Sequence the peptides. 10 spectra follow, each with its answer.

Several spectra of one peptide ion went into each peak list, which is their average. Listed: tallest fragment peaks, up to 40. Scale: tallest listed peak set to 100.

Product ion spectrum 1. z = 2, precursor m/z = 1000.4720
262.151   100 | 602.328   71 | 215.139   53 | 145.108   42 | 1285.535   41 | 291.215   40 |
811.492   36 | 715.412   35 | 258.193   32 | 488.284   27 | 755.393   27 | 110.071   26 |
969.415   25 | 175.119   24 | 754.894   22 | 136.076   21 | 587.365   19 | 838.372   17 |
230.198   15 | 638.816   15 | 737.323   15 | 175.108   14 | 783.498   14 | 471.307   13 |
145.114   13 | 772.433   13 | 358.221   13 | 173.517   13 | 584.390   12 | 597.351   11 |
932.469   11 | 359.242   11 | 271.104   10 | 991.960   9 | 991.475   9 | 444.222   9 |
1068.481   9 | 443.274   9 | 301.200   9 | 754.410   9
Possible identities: {"[+144.1021]-ITENIGC[+57.0215]VMTGMTADSR": 0.99}
Peaks accounted for: y1 at 175.119 | y2 at 262.151 | y7 at 737.323 | y8 at 838.372 | y9 at 969.415 | y10 at 1068.481 | y12 at 1285.535 | b1 at 258.193 | b2 at 359.242 | b3 at 488.284 | b4 at 602.328 | b5 at 715.412 | b6 at 772.433 | b7 at 932.469 | a1 at 230.198 | parent-H2O++ at 991.475 | parent-NH3++ at 991.960 | intact tag at 145.108

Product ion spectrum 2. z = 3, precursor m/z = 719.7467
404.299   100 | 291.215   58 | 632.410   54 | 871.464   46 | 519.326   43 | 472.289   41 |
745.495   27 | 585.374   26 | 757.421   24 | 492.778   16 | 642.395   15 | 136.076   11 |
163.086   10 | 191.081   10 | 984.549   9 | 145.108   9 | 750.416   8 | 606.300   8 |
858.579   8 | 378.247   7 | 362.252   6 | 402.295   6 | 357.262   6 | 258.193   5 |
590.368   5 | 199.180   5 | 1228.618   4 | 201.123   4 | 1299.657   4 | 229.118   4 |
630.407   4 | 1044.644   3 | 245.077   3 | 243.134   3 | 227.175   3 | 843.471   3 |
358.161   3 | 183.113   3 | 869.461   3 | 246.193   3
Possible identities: {"[+144.1021]-IVDLGDNLEDALILDIK[+144.1021]": 0.99}
Peaks accounted for: y1 at 291.215 | y2 at 404.299 | y3 at 519.326 | y4 at 632.410 | y5 at 745.495 | y6 at 858.579 | y8 at 1044.644 | y14++ at 843.471 | b1 at 258.193 | b2 at 357.262 | b3 at 472.289 | b4 at 585.374 | b5 at 642.395 | b6 at 757.421 | b7 at 871.464 | b8 at 984.549 | b10 at 1228.618 | b11 at 1299.657 | internal LI-CO at 199.180 | internal DL-CO at 201.123 | internal LI at 227.175 | internal DL at 229.118 | internal LE at 243.134 | internal ED at 245.077 | internal LED at 358.161 | intact tag at 145.108

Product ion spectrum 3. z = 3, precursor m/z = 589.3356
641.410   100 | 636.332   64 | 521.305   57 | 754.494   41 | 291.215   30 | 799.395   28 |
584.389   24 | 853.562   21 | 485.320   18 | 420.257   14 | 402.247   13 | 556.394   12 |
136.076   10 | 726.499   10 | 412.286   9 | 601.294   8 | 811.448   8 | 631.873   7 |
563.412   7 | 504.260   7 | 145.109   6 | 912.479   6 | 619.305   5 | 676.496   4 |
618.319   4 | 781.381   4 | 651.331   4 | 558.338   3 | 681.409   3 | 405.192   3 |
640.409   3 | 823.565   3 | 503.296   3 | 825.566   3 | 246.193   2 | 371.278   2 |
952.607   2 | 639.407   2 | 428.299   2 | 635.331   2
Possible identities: {"[+144.1021]-MEVFYEFLK[+144.1021]K[+144.1021]": 0.99}
Peaks accounted for: y1 at 291.215 | y2 at 563.412 | y3 at 676.496 | y4 at 823.565 | y4++ at 412.286 | y5 at 952.607 | y6++ at 558.338 | y7++ at 631.873 | y8++ at 681.409 | b2 at 405.192 | b3 at 504.260 | b4 at 651.331 | imm. Y at 136.076 | intact tag at 145.109

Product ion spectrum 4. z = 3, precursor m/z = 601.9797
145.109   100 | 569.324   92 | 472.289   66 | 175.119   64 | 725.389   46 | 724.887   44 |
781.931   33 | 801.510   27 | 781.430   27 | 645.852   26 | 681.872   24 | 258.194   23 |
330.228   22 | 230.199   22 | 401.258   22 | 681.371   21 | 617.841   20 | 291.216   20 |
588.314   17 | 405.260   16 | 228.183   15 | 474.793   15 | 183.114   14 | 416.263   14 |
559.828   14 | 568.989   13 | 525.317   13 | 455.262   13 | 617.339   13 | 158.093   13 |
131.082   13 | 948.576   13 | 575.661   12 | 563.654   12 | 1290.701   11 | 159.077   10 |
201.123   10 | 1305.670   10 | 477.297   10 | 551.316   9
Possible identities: {"[+144.1021]-LSAGDS[+79.9663]TFGK[+144.1021]PTVR": 0.85, "[+144.1021]-LSAGDST[+79.9663]FGK[+144.1021]PTVR": 0.15}
Same sequence; the site is what is uncertain.
Peaks accounted for, taking the likeliest candidate: y1 at 175.119 | y4 at 472.289 | y6 at 801.510 | y6++ at 401.258 | y7 at 948.576 | y7++ at 474.793 | y8++ at 525.317 | b1 at 258.194 | b3 at 416.263 | b5 at 588.314 | y1-NH3 at 158.093 | y9-H3PO4++ at 559.828 | y10-H3PO4++ at 617.339 | y11-H3PO4 at 1290.701 | y11-H3PO4++ at 645.852 | y12-H3PO4++ at 681.371 | y13-H3PO4++ at 724.887 | b10-H3PO4++ at 617.841 | a1 at 230.199 | parent-H3PO4+++ at 569.324 | internal SA-CO at 131.082 | internal SA at 159.077 | internal TV-H2O at 183.114 | internal TV at 201.123 | internal GK[+144.1021] at 330.228 | internal FGK[+144.1021] at 477.297 | intact tag at 145.109 | y12-H3PO4++ 13C at 681.872 | y13-H3PO4++ 13C at 725.389

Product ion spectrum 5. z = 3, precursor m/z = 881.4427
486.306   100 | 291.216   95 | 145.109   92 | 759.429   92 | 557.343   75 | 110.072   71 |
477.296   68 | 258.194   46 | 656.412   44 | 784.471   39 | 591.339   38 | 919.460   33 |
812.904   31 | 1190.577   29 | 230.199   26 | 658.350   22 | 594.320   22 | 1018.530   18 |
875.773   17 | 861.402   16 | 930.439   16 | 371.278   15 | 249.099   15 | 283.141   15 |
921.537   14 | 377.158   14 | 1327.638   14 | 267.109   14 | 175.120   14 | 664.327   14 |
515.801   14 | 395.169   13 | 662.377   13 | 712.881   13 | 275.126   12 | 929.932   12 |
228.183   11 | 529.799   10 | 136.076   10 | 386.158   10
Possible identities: {"[+144.1021]-IIDAVQHHEQHGDVC[+57.0215]PANWK[+144.1021]": 0.99}
Peaks accounted for: y1 at 291.216 | y2 at 477.296 | y3 at 591.339 | y4 at 662.377 | y5 at 759.429 | y6 at 919.460 | y7 at 1018.530 | y9 at 1190.577 | y10 at 1327.638 | y10++ at 664.327 | y13++ at 861.402 | y14++ at 929.932 | b1 at 258.194 | b2 at 371.278 | b3 at 486.306 | b4 at 557.343 | b5 at 656.412 | b6 at 784.471 | b7 at 921.537 | b8++ at 529.799 | b9++ at 594.320 | b10++ at 658.350 | b13++ at 812.904 | a1 at 230.199 | parent-NH3+++ at 875.773 | internal HE-H2O at 249.099 | internal HE at 267.109 | internal HH at 275.126 | internal PAN at 283.141 | internal HEQ-H2O at 377.158 | internal HEQ at 395.169 | imm. H at 110.072 | intact tag at 145.109 | y14++ 13C at 930.439

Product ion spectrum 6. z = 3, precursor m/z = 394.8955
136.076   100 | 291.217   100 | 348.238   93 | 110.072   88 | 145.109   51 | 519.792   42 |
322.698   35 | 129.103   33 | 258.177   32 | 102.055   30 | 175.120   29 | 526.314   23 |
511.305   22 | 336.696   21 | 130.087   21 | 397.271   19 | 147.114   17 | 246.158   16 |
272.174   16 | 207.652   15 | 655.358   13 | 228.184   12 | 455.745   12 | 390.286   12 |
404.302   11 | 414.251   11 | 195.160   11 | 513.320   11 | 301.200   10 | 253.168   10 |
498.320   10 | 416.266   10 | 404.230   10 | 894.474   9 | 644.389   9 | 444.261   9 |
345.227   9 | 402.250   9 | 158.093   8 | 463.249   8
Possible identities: {"[+144.1021]-IREEYGK[+144.1021]": 0.99}
Protein's organism: Plasmodium falciparum
Peaks accounted for: y1 at 291.217 | y2 at 348.238 | y3 at 511.305 | y6++ at 463.249 | b2++ at 207.652 | b3++ at 272.174 | b4++ at 336.696 | b2-NH3 at 397.271 | b3-NH3 at 526.314 | b4-NH3 at 655.358 | imm. E at 102.055 | imm. Y at 136.076 | intact tag at 145.109

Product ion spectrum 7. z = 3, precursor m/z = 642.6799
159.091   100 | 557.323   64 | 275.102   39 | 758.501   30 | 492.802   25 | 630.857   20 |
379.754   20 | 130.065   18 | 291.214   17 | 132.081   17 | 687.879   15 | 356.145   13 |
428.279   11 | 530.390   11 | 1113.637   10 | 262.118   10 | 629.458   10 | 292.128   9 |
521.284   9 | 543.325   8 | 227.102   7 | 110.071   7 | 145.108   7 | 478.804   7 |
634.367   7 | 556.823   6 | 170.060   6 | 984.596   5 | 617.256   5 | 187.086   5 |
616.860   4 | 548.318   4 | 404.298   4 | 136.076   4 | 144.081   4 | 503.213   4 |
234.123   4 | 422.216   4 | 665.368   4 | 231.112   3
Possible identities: {"[+144.1021]-IK[+144.1021]VEPEEFNFLWS": 0.99}
Protein's organism: Plasmodium falciparum
Peaks accounted for: y2 at 292.128 | b2 at 530.390 | b3 at 629.458 | b4 at 758.501 | b4++ at 379.754 | b5++ at 428.279 | b6 at 984.596 | b6++ at 492.802 | b7 at 1113.637 | b7++ at 557.323 | b8++ at 630.857 | b9++ at 687.879 | b7-H2O++ at 548.318 | internal EP at 227.102 | internal FN-CO at 234.123 | internal FN at 262.118 | internal EPE at 356.145 | internal PEEF at 503.213 | internal PEEFN at 617.256 | imm. W at 159.091 | intact tag at 145.108

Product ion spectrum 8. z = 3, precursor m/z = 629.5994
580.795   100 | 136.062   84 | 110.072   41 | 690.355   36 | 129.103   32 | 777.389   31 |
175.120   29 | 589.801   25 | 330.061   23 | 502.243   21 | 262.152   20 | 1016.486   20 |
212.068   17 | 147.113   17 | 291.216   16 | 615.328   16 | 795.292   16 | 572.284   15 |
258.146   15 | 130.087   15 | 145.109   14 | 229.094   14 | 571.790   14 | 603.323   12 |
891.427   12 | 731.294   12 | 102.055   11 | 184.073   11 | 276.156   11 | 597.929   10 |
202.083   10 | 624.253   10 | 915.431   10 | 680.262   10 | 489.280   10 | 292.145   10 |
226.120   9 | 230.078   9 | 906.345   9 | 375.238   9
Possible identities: {"[+144.1021]-M[+15.9949]C[+57.0215]NNDSNNSSNNISR": 0.99}
Peaks accounted for: y1 at 175.120 | y2 at 262.152 | y3 at 375.238 | y4 at 489.280 | y5 at 603.323 | y6 at 690.355 | y7 at 777.389 | y8 at 891.427 | b1 at 292.145 | b4 at 680.262 | b5 at 795.292 | b5-CH4SO at 731.294 | intact tag at 145.109

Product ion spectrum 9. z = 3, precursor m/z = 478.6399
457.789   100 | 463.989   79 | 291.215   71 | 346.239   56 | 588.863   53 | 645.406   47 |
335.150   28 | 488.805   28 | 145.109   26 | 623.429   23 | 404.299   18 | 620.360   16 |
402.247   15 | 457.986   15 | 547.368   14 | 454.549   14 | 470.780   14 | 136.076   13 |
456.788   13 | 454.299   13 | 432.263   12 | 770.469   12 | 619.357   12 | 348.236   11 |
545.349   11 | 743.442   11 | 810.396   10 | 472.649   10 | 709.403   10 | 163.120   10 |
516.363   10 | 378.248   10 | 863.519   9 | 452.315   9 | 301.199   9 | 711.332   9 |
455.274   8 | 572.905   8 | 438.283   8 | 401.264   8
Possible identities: {"[+144.1021]-ISILGDK[+144.1021]QK[+144.1021]": 0.99}
Peaks accounted for: y1 at 291.215 | y3++ at 346.239 | y5 at 863.519 | y5++ at 432.263 | y6++ at 488.805 | y7++ at 545.349 | y8++ at 588.863 | b6 at 743.442 | y2-H2O at 401.264 | y2-NH3 at 402.247 | intact tag at 145.109

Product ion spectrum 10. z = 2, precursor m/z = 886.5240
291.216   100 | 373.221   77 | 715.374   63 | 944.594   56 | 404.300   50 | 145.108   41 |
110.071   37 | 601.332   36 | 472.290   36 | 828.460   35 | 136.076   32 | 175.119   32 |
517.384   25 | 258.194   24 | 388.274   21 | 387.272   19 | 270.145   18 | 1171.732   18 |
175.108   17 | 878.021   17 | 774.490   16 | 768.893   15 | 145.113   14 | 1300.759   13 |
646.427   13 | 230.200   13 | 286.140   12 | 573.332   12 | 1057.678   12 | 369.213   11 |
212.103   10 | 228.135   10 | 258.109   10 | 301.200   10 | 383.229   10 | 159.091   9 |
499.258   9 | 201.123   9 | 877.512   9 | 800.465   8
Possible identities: {"[+144.1021]-IDVENIGIQELLK[+144.1021]": 0.99}
Peaks accounted for: y1 at 291.216 | y2 at 404.300 | y3 at 517.384 | y4 at 646.427 | y5 at 774.490 | y7 at 944.594 | y8 at 1057.678 | y10 at 1300.759 | b1 at 258.194 | b2 at 373.221 | b3 at 472.290 | b4 at 601.332 | b5 at 715.374 | b6 at 828.460 | y2-NH3 at 387.272 | a1 at 230.200 | a4 at 573.332 | a6 at 800.465 | parent-NH3++ at 878.021 | internal NI at 228.135 | internal QE at 258.109 | intact tag at 145.108

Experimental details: The sample was prepared from Plasmodium falciparum. How were the ions fragmented? By HCD.